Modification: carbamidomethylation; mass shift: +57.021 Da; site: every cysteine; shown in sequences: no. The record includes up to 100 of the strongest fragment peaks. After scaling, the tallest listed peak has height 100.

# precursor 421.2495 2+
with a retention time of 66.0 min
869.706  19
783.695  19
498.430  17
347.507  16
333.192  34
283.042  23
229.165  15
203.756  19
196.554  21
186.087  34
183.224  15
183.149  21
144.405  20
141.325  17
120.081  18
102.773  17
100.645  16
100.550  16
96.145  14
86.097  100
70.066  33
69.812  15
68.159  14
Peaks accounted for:
ion	m/z
y(2) +WK	333.19
b(2) +AN	186.09
P immonium	70.07
L/I immonium	86.10
Sequence: ANIPIWK
Certainty: 85%
Precursor mass error: -1.6 ppm
Backbone bonds with an ion: 2 of 6
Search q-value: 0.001
Taxon: Sparus aurata
Observed mass: 840.484 Da
Order not fixed by the main ion series: A1-N2, I3-I5, W6-K7

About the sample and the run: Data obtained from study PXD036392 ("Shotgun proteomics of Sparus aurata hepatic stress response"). The sample was taken from Sparus aurata. The proteins were cleaved with trypsin. Spectra were acquired on Q Exactive.